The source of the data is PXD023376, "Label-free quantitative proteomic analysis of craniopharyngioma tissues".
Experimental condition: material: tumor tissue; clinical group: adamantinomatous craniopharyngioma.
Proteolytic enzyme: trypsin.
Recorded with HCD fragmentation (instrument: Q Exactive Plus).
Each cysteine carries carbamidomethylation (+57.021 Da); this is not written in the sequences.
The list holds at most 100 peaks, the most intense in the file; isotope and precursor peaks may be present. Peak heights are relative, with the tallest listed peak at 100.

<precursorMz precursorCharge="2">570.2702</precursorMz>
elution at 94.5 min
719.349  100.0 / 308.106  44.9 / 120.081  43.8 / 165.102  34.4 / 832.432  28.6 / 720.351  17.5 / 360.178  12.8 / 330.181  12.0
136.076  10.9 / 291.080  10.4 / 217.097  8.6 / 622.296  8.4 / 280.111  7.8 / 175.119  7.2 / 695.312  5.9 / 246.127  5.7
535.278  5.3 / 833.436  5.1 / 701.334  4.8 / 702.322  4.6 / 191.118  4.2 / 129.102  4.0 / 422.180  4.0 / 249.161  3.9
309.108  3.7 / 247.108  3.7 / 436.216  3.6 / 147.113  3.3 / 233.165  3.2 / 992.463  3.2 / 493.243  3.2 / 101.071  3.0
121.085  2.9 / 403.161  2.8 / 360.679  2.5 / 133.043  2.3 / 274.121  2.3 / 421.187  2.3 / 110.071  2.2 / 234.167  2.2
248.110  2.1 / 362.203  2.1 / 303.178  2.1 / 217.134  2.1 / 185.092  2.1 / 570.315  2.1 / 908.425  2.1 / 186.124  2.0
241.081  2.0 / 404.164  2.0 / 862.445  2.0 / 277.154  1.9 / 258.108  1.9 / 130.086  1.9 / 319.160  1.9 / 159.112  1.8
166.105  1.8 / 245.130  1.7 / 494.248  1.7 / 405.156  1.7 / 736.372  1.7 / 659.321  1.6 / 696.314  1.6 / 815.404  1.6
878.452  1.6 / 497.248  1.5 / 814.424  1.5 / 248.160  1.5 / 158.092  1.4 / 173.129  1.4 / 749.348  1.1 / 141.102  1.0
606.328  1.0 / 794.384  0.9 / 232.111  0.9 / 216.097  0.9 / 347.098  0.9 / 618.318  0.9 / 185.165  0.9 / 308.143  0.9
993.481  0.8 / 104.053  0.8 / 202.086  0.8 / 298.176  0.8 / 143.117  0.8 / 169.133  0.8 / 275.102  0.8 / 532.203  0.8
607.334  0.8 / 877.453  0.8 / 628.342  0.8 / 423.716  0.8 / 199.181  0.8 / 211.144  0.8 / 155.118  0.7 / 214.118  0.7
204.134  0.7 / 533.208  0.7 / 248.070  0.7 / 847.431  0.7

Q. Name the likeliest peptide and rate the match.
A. FCLPSLSCR
Estimated confidence: very high, 99%

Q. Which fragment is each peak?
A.
719.349	y6
308.106	b2
120.081	immonium F
832.432	y7
720.351	y6+i
360.178	y6^2
622.296	y5
280.111	a2
175.119	y1
246.127	int CL-CO
833.436	y7+i
701.334	y6-H2O
702.322	y6-NH3
422.180	y3
309.108	b2+i
992.463	y8
121.085	immonium F+i
360.679	y6^2+i
133.043	immonium C(cam)
274.121	int CL
421.187	b3
185.092	int PS
405.156	y3-NH3
815.404	y7-NH3
814.424	y7-H2O
158.092	y1-NH3
298.176	int LPS
211.144	int LP
248.070	int SC

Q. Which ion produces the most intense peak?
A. m/z 719.349 is assigned as y6, that is, the last 6 residues (PSLSCR), charge 1+.

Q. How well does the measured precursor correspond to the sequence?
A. By calculation the m/z is 570.2704, which means an error of -0.4 ppm.

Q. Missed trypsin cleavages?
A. No missed cleavages.